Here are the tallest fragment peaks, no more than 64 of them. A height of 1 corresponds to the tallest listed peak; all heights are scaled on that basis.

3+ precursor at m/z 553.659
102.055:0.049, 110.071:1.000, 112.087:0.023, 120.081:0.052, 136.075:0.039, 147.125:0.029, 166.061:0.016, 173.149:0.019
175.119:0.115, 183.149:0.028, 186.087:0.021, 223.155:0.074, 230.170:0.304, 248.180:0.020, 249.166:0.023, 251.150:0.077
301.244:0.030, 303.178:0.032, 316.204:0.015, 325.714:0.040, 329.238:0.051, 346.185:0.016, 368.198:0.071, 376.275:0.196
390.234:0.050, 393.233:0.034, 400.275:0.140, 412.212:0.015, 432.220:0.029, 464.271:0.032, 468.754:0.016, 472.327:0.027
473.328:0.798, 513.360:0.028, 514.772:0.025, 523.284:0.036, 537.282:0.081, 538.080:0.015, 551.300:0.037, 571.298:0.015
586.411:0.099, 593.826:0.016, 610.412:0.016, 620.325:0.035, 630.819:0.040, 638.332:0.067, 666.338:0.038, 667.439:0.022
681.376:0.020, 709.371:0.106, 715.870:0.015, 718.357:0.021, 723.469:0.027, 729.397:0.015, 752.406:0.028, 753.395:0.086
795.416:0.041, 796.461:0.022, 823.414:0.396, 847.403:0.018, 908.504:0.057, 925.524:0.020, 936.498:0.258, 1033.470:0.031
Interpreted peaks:
| m/z | ion |
|---|---|
| 110.071 | imm. H |
| 136.075 | imm. Y |
| 186.087 | int. AN |
| 223.155 | int. LH-CO |
| 230.170 | tag ion |
| 251.150 | int. LH |
| 376.275 | y1 |
| 393.233 | b1 |
| 464.271 | b2 |
| 473.328 | y2 |
| 537.282 | b8++ |
| 551.300 | b3 |
| 586.411 | y3 |
| 593.826 | b9++ |
| 620.325 | b4-H2O |
| 638.332 | b4 |
| 681.376 | a5 |
| 709.371 | b5 |
| 723.469 | y4 |
| 795.416 | a6 |
| 823.414 | b6 |
| 908.504 | a7 |
| 936.498 | b7 |
Call: [TMT6plex]-YASSANLHLPK[TMT6plex]
Conf.: almost certain, 99%
Chemical formula: C70[13C]8H125N17[15N]2O20
Calculated monoisotopic mass: 1657.9557 Da
Matched intensity: 73%
Order not shown by the fragments: none
Apparently also in the isolation window: [TMT6plex]-VAPLGEEFREGAR [z=3] - y1 175.119, y3 303.178, b2 400.275, y4 432.220, b4 610.412, b7 925.524

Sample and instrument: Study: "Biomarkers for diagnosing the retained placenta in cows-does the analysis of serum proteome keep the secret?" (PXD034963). Sampled organism(s): Bos taurus. Experimental condition: material: serum; time: 12-24 h after calving; mixed groups: retained placenta and physiologic puerperium samples plus pooled internal standard. The protease here was trypsin. Mass spectrometer: Q Exactive.